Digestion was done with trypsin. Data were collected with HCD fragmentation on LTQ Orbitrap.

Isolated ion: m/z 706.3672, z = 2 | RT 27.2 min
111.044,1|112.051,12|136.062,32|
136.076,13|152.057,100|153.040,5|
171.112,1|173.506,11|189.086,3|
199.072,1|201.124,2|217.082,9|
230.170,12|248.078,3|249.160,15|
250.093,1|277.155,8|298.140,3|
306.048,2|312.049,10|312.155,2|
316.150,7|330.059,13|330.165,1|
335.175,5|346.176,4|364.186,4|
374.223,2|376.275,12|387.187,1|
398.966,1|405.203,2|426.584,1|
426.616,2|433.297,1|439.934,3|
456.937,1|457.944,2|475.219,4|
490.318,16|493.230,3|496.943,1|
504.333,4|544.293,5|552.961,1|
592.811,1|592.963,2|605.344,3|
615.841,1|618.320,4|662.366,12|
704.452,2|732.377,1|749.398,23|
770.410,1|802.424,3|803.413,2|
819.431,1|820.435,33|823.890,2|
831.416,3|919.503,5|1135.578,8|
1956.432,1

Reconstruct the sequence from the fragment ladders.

Given a precursor m/z of 706.3672 and a charge of 2+, the neutral mass equals 1410.720 Da.

y ions read from the C-terminal end; the starting point is water plus a proton (19.018):
y1 376.275: +357.257 = K(+229.16)
y2 490.318: +114.043 = N
y3 605.344: +115.026 = D
y4 662.366: +57.022 = G
y5 749.398: +87.032 = S
y6 820.435: +71.037 = A
y7 919.503: +99.068 = V
y9 1135.578: +216.075 = a mass that would fit D + T, or E + S
Taking the last y ion from MH+ leaves 276.15 = a mass that would fit L/I + Y

Series: b; read from: N-terminus; start: a proton (1.007):
b2 277.155: +276.148 = a mass that would fit L/I + Y
b3 364.186: +87.031 = S
b4 493.230: +129.044 = E

Combined: [276.148]SEVASGDNK(tmt). These steps give only the mass of each gap.

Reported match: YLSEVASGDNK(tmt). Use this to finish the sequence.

276.148 Da is YL, whose residues add up to 276.147.
Calculated mass 1410.719 Da; observed 1410.720 Da.

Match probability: 0.99
Identified fragments:
y6 820.435
y5 749.398
y2 490.318
a2 249.160
Imm-Y 136.076
y1 376.275
y4 662.366
intact tag 230.170
y9 1135.578
b2 277.155
int. SEV 316.150
y7 919.503
b4-H2O 475.219
b3-H2O 346.176
b3 364.186
int. SEV-H2O 298.140
y6-H2O 802.424
y3 605.344
b4 493.230
int. LSE-H2O 312.155
y6-NH3 803.413
int. LSE 330.165
y5-NH3 732.377
int. SEVA 387.187